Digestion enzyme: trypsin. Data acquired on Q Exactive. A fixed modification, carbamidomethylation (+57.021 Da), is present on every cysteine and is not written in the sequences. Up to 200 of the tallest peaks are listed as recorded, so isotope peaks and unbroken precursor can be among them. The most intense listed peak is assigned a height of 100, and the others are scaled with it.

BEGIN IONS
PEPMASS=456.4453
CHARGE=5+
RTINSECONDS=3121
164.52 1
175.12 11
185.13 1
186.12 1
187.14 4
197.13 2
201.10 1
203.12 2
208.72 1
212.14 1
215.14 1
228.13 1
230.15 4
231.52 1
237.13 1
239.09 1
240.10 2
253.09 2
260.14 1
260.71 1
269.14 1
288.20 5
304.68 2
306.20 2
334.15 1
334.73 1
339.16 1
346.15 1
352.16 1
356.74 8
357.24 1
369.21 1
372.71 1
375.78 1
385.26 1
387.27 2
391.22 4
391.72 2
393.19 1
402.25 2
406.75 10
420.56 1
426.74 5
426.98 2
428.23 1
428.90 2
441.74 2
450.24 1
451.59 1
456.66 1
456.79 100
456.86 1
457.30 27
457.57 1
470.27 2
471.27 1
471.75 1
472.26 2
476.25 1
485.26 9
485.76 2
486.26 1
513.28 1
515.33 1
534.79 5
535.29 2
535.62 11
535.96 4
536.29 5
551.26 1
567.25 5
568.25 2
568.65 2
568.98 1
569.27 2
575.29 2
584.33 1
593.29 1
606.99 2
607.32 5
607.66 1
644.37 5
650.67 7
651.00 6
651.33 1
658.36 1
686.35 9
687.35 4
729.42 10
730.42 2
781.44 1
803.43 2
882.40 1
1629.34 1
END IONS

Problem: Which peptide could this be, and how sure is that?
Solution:
1. TKVMDVHDGKVVSTHEQVLR	0.99

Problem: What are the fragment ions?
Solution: 175.12 y1 | 212.14 b2-H2O | 230.15 b2 | 288.20 y2 | 352.16 internal DVH | 387.27 y3 | 391.22 y6²⁺ | 391.72 y6²⁺ iso1 | 441.74 y7²⁺ | 451.59 y12³⁺ | 476.25 y8-H2O²⁺ | 485.26 y8²⁺ | 485.76 y8²⁺ iso1 | 515.33 y4 | 534.79 y9²⁺ | 535.29 y9²⁺ iso1 | 535.62 y14³⁺ | 535.96 y14³⁺ iso1 | 536.29 y14³⁺ iso2 | 568.65 y15³⁺ | 568.98 y15³⁺ iso1 | 575.29 b5 | 584.33 y10²⁺ | 606.99 y16³⁺ | 644.37 y5 | 650.67 y17³⁺ | 651.00 y17³⁺ iso1 | 651.33 y17³⁺ iso2 | 781.44 y6

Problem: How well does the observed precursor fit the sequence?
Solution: From the calculated m/z, 456.4453, an error of +0.1 ppm follows.